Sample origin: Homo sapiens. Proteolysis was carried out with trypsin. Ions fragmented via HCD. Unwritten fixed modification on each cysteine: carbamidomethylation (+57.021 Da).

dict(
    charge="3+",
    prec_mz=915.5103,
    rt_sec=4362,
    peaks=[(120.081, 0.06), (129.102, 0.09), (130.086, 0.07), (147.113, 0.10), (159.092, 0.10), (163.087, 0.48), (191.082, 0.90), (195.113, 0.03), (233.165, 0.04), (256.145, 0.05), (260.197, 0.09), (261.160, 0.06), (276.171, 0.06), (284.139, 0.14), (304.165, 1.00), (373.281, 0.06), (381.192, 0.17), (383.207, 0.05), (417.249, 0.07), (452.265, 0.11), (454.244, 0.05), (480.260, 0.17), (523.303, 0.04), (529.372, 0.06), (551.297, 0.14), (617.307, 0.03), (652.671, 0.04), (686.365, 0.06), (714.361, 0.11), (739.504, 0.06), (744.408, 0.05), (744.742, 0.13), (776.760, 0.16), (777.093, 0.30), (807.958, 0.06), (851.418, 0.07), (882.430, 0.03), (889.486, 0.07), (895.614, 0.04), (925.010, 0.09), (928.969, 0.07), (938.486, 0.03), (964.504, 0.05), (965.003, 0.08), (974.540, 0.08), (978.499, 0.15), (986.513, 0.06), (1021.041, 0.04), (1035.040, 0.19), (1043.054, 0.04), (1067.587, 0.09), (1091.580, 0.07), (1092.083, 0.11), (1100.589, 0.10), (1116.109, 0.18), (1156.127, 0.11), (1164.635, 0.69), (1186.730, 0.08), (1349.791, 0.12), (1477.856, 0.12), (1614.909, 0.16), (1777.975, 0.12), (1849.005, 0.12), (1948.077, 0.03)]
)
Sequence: (carb)-FLIPPWVAYHQYYQRPIGVLLK (99%)
Modified residues: carbamylation on the N-terminus
Formula: C136H198N32O29
Precursor mass error: +3.2 ppm
Explained intensity: 80%
Cleavages seen: 18 of 21
Source protein: Cholesterol side-chain cleavage enzyme, mitochondrial (CYP11A1, P05108)
Organism: Homo sapiens
Order not shown by the fragments: Y13-Q14, P16-I17, G18-V19
Peak assignments: 147.113 (y1), 260.197 (y2), 373.281 (y3), 529.372 (y5), 739.504 (y7), 895.614 (y8), 1186.730 (y10), 1349.791 (y11), 1477.856 (y12), 1614.909 (y13), 807.958 (y13(2+)), 1777.975 (y14), 889.486 (y14(2+)), 1849.005 (y15), 925.010 (y15(2+)), 1948.077 (y16), 974.540 (y16(2+)), 1067.587 (y17(2+)), 1116.109 (y18(2+)), 1164.635 (y19(2+)), 776.760 (y19(3+)), 191.082 (b1), 304.165 (b2), 417.249 (b3), 129.102 (y1-H2O), 130.086 (y1-NH3), 1156.127 (y19-NH3(2+)), 163.087 (a1), 276.171 (a2), 195.113 (internal PP), 256.145 (internal PW-CO), 284.139 (internal PW), 381.192 (internal PPW), 383.207 (internal PWV), 454.244 (internal PWVA), 480.260 (internal PPWV), 551.297 (internal PPWVA), 617.307 (internal PWVAY), 714.361 (internal PPWVAY), 120.081 (immonium F), 159.092 (immonium W), 777.093 (y19(3+) 13C)